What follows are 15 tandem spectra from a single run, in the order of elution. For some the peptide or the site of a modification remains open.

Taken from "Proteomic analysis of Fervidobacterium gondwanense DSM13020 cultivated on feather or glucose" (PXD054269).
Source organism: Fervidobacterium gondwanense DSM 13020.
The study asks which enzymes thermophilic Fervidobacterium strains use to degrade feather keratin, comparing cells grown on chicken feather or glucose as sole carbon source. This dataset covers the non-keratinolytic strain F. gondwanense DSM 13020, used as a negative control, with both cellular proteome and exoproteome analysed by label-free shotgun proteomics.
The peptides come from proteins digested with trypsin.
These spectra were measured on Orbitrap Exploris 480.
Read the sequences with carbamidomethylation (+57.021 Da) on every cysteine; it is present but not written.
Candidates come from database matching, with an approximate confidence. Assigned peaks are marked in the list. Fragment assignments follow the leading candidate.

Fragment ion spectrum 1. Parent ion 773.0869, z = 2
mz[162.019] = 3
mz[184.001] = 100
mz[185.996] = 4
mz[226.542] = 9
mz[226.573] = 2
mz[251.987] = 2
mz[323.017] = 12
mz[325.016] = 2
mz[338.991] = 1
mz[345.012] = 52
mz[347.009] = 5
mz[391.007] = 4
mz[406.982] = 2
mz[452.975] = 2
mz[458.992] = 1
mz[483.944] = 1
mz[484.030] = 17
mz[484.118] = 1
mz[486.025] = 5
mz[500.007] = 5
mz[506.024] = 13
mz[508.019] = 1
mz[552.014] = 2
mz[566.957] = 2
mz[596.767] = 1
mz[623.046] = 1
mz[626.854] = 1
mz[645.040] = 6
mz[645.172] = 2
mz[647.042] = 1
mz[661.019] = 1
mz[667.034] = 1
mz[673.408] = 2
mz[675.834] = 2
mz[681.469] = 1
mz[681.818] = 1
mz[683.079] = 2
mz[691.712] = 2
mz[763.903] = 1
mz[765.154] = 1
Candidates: unidentified

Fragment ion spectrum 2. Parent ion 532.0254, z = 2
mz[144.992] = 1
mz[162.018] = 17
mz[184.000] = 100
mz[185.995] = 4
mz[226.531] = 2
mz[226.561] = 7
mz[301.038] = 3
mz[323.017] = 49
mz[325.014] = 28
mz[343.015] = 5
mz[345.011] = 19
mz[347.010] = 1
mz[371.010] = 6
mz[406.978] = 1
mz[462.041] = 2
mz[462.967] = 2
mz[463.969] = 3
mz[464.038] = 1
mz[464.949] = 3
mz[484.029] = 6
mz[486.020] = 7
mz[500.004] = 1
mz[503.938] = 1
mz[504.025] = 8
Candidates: unknown

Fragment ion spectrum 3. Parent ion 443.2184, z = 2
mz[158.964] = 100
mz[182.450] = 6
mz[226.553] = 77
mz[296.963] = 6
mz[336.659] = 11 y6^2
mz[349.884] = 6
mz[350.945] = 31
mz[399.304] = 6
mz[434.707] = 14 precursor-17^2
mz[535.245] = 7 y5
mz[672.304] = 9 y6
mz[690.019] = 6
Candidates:
* GRHESGSR | fair

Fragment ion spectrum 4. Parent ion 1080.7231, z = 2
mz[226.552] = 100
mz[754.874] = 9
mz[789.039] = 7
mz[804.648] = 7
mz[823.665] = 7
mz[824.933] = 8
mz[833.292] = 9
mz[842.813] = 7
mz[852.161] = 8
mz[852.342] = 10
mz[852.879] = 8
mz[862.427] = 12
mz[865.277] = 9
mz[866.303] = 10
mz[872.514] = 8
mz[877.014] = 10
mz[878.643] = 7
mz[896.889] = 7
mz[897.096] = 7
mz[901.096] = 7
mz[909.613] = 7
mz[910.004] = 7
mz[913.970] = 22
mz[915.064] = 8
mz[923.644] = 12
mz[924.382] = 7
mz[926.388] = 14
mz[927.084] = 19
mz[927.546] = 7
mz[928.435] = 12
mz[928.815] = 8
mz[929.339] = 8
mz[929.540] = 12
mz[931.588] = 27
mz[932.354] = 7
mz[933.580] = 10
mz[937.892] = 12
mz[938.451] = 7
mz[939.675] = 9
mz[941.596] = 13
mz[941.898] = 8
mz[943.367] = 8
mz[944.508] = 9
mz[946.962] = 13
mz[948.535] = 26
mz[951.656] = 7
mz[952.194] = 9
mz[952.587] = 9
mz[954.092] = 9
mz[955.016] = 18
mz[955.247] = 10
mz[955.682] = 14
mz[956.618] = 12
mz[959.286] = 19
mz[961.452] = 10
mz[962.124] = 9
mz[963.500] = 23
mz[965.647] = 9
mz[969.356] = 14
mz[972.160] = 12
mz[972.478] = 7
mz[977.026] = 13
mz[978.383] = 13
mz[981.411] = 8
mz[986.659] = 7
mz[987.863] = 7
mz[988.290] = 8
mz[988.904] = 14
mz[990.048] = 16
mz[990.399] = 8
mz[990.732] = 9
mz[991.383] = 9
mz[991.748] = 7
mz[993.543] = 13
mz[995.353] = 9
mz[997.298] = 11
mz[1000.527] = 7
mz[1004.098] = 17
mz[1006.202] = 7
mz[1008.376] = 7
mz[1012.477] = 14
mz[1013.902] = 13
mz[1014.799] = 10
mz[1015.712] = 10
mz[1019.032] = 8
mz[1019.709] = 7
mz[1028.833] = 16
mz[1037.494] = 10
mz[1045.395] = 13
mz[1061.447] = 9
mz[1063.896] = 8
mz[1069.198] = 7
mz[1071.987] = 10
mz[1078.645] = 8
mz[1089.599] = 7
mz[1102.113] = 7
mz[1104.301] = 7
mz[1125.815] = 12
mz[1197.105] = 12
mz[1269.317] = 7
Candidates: no confident match

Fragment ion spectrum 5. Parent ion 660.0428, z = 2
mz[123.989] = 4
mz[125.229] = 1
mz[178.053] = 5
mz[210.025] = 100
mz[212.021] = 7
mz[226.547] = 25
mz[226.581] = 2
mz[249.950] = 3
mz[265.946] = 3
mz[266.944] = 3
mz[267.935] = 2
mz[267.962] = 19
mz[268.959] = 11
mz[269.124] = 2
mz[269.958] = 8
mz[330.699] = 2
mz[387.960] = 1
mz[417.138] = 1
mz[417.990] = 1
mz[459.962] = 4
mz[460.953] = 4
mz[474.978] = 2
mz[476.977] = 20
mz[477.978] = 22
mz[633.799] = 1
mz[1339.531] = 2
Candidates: no confident match

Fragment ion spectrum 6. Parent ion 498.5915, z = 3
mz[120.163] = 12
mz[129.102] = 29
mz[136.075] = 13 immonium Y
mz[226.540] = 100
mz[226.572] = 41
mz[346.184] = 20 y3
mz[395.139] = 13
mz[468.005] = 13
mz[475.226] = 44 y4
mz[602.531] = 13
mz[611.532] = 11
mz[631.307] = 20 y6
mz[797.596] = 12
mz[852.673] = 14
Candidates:
* LKLYESEGVENGR | good
Error: +0.3 ppm | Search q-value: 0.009

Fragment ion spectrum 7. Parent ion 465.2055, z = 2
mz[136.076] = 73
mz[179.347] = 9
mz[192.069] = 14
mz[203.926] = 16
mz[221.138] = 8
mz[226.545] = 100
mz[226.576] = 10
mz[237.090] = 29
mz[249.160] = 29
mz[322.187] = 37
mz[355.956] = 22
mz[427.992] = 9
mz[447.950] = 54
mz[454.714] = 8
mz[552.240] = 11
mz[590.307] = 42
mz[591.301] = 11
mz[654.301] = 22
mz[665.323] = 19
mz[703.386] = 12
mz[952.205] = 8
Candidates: none found

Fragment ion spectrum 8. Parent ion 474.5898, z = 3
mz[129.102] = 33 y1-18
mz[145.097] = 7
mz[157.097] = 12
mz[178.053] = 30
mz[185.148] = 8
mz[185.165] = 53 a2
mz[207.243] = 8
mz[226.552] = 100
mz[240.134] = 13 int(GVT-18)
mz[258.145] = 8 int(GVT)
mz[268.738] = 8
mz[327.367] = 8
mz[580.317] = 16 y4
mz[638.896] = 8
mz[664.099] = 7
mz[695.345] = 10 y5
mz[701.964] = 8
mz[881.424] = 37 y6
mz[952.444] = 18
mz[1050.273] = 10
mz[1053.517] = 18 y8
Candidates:
* IVGVTAWDNYRK | good
Error: +0.9 ppm | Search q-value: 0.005

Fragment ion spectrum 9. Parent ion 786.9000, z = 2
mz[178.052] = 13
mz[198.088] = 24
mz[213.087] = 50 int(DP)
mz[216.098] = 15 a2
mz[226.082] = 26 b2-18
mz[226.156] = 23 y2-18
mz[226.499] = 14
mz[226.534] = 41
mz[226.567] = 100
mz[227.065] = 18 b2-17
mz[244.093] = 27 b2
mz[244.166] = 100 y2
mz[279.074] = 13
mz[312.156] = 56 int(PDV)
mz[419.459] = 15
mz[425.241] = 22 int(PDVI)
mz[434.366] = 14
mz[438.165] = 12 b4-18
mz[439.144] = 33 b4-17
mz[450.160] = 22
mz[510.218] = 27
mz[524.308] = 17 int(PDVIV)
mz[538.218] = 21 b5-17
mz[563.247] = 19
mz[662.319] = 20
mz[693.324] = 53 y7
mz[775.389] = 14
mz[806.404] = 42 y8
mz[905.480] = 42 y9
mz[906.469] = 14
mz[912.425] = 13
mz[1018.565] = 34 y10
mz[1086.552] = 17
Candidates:
* QDPDVIVIGGYGDPK | good
Error: +1.5 ppm | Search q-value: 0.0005

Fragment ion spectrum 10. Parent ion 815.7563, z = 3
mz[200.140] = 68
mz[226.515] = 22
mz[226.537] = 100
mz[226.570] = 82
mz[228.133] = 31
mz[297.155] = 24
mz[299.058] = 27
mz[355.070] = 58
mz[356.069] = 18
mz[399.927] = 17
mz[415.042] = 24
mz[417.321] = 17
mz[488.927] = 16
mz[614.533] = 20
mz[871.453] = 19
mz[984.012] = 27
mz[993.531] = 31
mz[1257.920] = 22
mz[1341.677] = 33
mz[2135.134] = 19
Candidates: no reliable match

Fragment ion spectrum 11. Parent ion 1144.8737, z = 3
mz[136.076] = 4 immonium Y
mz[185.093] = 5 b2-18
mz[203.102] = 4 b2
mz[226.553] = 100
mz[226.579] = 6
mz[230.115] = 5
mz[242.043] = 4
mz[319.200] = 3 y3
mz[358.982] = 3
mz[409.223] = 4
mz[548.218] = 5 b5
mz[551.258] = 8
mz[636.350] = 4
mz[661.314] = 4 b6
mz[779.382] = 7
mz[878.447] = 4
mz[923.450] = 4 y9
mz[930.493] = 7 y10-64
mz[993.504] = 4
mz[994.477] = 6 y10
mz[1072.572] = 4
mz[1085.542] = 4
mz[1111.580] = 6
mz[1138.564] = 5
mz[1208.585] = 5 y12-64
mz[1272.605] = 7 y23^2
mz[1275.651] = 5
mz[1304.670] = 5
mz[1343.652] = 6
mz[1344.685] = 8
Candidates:
* TTETDLIDSTMKFTLYTQADYADAM(ox)LSATAK | tentative

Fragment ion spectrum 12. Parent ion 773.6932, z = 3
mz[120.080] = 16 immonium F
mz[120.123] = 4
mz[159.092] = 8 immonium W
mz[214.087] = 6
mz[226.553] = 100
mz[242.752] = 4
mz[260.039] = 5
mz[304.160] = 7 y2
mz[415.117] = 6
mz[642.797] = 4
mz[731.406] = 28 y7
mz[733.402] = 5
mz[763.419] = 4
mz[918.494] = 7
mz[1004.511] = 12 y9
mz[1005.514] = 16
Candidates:
* ETSSSDVIAMFM(ox)SWGGTLVER | speculative
* ETSSSDVIAM(ox)FMSWGGTLVER | speculative
The doubt is over which residue is modified.

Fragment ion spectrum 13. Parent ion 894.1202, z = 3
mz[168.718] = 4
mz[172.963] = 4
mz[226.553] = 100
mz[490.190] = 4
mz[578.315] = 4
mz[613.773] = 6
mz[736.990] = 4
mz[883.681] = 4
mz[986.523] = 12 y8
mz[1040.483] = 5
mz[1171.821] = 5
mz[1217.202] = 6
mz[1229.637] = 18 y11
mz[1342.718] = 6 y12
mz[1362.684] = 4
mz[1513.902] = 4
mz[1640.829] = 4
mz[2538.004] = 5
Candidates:
* YCM(ox)QLSQIQGLIGSVEEQLAQLR | tentative

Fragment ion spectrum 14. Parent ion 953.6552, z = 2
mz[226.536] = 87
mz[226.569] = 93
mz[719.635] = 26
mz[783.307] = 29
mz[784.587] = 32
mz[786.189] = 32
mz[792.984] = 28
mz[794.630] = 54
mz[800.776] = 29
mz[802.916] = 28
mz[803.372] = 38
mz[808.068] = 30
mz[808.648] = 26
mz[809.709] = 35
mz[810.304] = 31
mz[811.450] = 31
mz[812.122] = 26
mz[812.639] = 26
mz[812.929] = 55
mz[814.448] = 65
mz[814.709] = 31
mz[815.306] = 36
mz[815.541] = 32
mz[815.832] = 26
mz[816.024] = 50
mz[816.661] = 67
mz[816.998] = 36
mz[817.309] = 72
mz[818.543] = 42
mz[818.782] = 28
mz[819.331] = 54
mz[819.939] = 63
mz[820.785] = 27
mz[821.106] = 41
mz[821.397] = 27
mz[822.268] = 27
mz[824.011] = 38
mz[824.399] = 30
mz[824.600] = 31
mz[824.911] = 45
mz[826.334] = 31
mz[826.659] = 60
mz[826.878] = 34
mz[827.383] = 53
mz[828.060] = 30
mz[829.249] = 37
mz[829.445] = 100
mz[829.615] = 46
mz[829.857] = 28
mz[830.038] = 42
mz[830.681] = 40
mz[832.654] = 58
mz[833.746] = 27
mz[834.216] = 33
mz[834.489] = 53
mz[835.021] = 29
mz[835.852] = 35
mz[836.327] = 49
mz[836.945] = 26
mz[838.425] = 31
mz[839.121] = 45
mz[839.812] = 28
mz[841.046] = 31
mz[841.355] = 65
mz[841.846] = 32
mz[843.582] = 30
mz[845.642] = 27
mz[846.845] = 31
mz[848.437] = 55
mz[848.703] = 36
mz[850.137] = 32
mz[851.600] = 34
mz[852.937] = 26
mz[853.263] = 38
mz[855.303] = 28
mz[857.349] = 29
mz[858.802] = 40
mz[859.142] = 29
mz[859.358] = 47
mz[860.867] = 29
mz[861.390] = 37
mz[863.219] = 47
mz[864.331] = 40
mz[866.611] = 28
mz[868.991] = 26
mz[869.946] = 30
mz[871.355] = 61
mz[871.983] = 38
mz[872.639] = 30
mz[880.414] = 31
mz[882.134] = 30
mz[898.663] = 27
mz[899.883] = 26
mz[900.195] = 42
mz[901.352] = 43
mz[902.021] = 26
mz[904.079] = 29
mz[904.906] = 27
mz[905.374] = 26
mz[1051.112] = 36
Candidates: no confident match

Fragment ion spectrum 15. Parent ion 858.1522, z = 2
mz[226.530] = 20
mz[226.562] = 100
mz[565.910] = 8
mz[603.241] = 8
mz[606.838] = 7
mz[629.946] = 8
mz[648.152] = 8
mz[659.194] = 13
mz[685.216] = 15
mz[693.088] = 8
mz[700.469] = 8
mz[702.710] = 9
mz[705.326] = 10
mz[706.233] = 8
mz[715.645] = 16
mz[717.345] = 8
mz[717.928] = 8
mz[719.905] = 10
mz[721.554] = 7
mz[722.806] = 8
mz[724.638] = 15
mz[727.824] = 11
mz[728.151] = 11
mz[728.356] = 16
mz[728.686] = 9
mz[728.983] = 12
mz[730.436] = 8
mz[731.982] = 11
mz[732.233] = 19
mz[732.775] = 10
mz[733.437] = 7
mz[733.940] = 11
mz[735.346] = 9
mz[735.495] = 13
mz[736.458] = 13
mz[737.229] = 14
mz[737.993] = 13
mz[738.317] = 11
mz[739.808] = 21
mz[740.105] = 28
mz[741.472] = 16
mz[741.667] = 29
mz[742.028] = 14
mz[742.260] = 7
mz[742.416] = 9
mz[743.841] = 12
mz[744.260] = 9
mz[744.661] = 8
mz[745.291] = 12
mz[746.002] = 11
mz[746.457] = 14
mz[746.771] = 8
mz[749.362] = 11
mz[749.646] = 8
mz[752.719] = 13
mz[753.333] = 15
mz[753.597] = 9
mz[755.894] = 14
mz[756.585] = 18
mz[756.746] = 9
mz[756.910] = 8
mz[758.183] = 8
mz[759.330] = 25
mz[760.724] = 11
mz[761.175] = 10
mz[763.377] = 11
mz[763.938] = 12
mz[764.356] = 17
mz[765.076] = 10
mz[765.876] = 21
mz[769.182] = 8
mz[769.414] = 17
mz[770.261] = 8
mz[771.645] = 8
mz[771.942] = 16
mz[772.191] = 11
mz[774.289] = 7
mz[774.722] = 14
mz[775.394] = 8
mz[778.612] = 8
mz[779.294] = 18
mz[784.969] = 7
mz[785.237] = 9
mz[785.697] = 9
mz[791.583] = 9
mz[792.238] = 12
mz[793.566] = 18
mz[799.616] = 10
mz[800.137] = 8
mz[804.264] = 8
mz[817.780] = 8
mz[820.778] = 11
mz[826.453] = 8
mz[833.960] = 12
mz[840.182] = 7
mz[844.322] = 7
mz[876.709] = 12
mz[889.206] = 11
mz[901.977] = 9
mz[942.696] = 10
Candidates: not identified